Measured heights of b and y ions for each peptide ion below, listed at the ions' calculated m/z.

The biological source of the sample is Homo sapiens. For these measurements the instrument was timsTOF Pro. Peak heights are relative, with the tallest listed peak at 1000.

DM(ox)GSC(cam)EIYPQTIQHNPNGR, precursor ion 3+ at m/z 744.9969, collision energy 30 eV
407.123=326 [b4] 411.702=651 [y7(2+)] 443.236=171 [y4] 468.244=760 [y8(2+)] 557.279=318 [y5]
567.154=78 [b5] 582.797=450 [y10(2+)] 631.323=644 [y11(2+)] 694.338=85 [y6] 712.855=1000 [y12(2+)]
769.397=954 [y13(2+)] 809.280=372 [b7] 822.397=349 [y7] 913.934=426 [y15(2+)] 985.961=419 [y17(2+)]
1537.787=442 [y13]

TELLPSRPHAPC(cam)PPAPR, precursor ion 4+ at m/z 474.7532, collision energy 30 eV
231.098=363 [b2] 272.172=90 [y2] 343.209=200 [y3] 344.182=147 [b3] 440.262=1000 [y4]
457.266=100 [b4] 537.314=980 [y5] 550.277=37 [y10(2+)] 551.804=230 [b10(2+)] 628.327=257 [y11(2+)]
671.844=40 [y12(2+)] 697.345=240 [y6] 720.370=337 [y13(2+)] 776.912=40 [y14(2+)] 777.398=120 [b14(2+)]
794.398=33 [y7] 797.452=150 [b7] 833.454=100 [y15(2+)] 865.435=120 [y8] 1099.547=167 [y10]
1102.600=140 [b10]

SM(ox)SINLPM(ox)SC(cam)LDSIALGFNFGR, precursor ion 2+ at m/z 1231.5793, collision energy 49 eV
232.140=542 [y2] 235.075=888 [b2] 322.107=103 [b3] 379.209=607 [y3] 435.191=252 [b4]
493.252=869 [y4] 549.234=822 [b5] 640.320=580 [y5] 662.318=1000 [b6] 697.342=439 [y6]
810.426=729 [y7] 881.463=505 [y8] 994.547=393 [y9] 1081.579=533 [y10] 1153.469=374 [b10]
1196.606=224 [y11] 1309.690=112 [y12] 1581.696=393 [b14]

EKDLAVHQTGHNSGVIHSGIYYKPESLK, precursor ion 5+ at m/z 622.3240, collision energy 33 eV
258.145=266 [b2] 287.166=347 [y5(2+)] 347.229=299 [y3] 373.172=245 [b3] 397.214=248 [b7(2+)]
476.271=252 [y4] 486.256=347 [b4] 514.277=321 [y8(2+)] 540.278=102 [b10(2+)] 557.293=164 [b5]
573.324=1000 [y5] 608.807=350 [b11(2+)] 642.845=285 [y11(2+)] 656.361=223 [b6] 665.829=299 [b12(2+)]
701.419=401 [y6] 711.375=624 [y12(2+)] 737.855=91 [b14(2+)] 787.390=139 [b15(2+)] 793.420=168 [b7]
845.962=99 [y15(2+)] 864.483=179 [y7] 889.478=274 [y16(2+)] 912.461=347 [b17(2+)] 946.499=226 [y17(2+)]
1027.546=153 [y8] 1122.561=190 [b21(2+)] 1284.683=109 [y11]

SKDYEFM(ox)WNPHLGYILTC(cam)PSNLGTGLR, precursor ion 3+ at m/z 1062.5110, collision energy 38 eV
288.203=358 [y2] 331.161=495 [b3] 494.225=463 [b4] 503.294=505 [y5] 537.772=663 [y10(2+)]
588.296=842 [y11(2+)] 623.267=537 [b5] 726.306=947 [b11(2+)] 782.848=653 [b12(2+)] 817.453=821 [y8]
892.891=105 [b14(2+)] 914.505=411 [y9] 917.371=432 [b7] 936.493=442 [y17(2+)] 949.433=516 [b15(2+)]
985.020=842 [y18(2+)] 1005.975=537 [b16(2+)] 1042.041=1000 [y19(2+)] 1056.498=884 [b17(2+)] 1074.536=379 [y10]
1136.514=400 [b18(2+)] 1175.584=295 [y11] 1208.599=811 [y21(2+)] 1217.493=295 [b9] 1285.578=232 [b21(2+)]
1288.668=379 [y12]

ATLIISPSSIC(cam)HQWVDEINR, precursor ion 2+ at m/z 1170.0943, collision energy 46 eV
286.176=320 [b3] 399.260=487 [b4] 402.246=1000 [y3] 512.344=520 [b5] 531.289=313 [y4]
599.376=373 [b6] 783.461=427 [b8]

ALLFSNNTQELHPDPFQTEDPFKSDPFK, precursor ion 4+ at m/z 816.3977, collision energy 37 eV
294.181=692 [y2] 298.213=333 [b3] 391.234=1000 [y3] 483.258=750 [y8(2+)] 532.313=92 [b5]
540.772=575 [y9(2+)] 593.293=400 [y5] 655.817=533 [y11(2+)] 721.388=83 [y6] 793.380=492 [y13(2+)]
841.907=433 [y14(2+)] 861.446=792 [b8] 868.456=208 [y7] 899.420=300 [y15(2+)] 947.947=758 [y16(2+)]
965.509=767 [y8] 1016.476=392 [y17(2+)] 1027.503=350 [b18(2+)] 1073.018=508 [y18(2+)] 1080.536=100 [y9]
1201.569=575 [y20(2+)] 1209.579=300 [y10] 1309.114=300 [y22(2+)] 1409.651=433 [y24(2+)]

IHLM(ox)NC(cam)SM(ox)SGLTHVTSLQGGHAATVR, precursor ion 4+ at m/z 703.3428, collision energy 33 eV
251.150=450 [b2] 327.688=372 [y6(2+)] 364.234=403 [b3] 384.709=372 [y8(2+)] 446.272=450 [y4]
448.738=225 [y9(2+)] 505.281=476 [y10(2+)] 510.209=592 [b8(2+)] 511.270=241 [b4] 517.309=806 [y5]
548.797=560 [y11(2+)] 582.236=440 [b10(2+)] 599.320=356 [y12(2+)] 625.313=115 [b5] 638.778=272 [b11(2+)]
648.855=492 [y13(2+)] 654.368=246 [y6] 689.302=126 [b12(2+)] 711.390=466 [y7] 717.384=1000 [y14(2+)]
767.908=330 [y15(2+)] 768.411=414 [y8] 785.343=466 [b6] 807.365=361 [b14(2+)] 852.961=267 [y17(2+)]
857.889=288 [b15(2+)] 896.470=110 [y9] 896.477=775 [y18(2+)] 901.405=246 [b16(2+)] 957.947=304 [b17(2+)]
969.994=304 [y19(2+)] 1009.554=215 [y10] 1021.976=246 [b18(2+)] 1078.998=136 [b20(2+)] 1093.526=314 [y21(2+)]
1106.443=204 [b9] 1163.464=68 [b10] 1197.633=162 [y12] 1224.065=278 [y23(2+)] 1296.702=126 [y13]

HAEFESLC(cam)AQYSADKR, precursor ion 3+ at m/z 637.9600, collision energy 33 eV
209.103=192 [b2] 288.659=325 [y5(2+)] 303.214=1000 [y2] 307.632=190 [b5(2+)] 338.146=158 [b3]
351.148=327 [b6(2+)] 370.190=239 [y6(2+)] 407.690=203 [b7(2+)] 418.241=131 [y3] 434.220=99 [y7(2+)]
469.738=147 [y8(2+)] 485.214=273 [b4] 487.705=235 [b8(2+)] 489.278=205 [y4] 549.753=158 [y9(2+)]
576.310=711 [y5] 587.253=23 [b10(2+)] 606.296=162 [y10(2+)] 614.257=219 [b5] 649.812=131 [y11(2+)]
668.785=124 [b11(2+)] 701.289=731 [b6] 712.301=90 [b12(2+)] 714.333=210 [y12(2+)] 739.373=847 [y6]
814.373=242 [b7] 852.388=108 [y14(2+)] 867.432=221 [y7] 887.907=122 [y15(2+)] 938.469=149 [y8]
974.404=124 [b8] 1045.441=83 [b9] 1098.500=169 [y9] 1173.499=50 [b10] 1211.584=99 [y10]

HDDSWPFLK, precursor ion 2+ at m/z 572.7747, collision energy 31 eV
253.093=639 [b2] 260.197=385 [y2] 368.120=746 [b3] 407.265=185 [y3] 455.152=338 [b4]
504.318=708 [y4] 641.231=1000 [b5] 690.397=238 [y5] 738.284=385 [b6] 777.429=423 [y6]
885.353=500 [b7] 892.456=354 [y7] 998.437=300 [b8] 1007.483=408 [y8]

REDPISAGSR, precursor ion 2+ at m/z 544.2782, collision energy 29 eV
286.151=251 [b2] 319.172=235 [y3] 390.210=475 [y4] 401.178=883 [b3] 477.242=341 [y5]
498.231=56 [b4] 590.326=397 [y6] 611.315=296 [b5] 687.378=1000 [y7] 698.347=246 [b6]
769.384=257 [b7] 802.405=162 [y8] 826.405=140 [b8] 913.437=262 [b9] 931.448=145 [y9]

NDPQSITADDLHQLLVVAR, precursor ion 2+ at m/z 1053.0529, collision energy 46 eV
246.156=500 [y2] 327.130=775 [b3] 345.224=449 [y3] 444.293=1000 [y4] 455.188=214 [b4]
542.221=510 [b5] 557.377=418 [y5] 655.305=367 [b6] 670.461=531 [y6] 756.352=643 [b7]
798.520=122 [y7] 827.389=418 [b8] 935.578=786 [y8] 942.416=684 [b9] 1048.663=112 [y9]
1057.443=469 [b10] 1170.527=418 [b11] 1278.716=561 [y11] 1307.586=469 [b12] 1349.754=449 [y12]
1450.801=479 [y13] 1563.885=265 [y14]

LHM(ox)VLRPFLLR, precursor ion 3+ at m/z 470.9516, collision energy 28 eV
251.150=708 [b2] 288.203=547 [y2] 323.208=533 [y5(2+)] 398.186=292 [b3] 401.287=175 [y3]
457.800=562 [y7(2+)] 497.254=190 [b4] 507.335=1000 [y8(2+)] 548.355=708 [y4] 580.852=781 [y9(2+)]
610.338=292 [b5] 618.868=365 [b10(2+)] 645.408=1000 [y5] 649.382=562 [y10(2+)] 1013.662=248 [y8]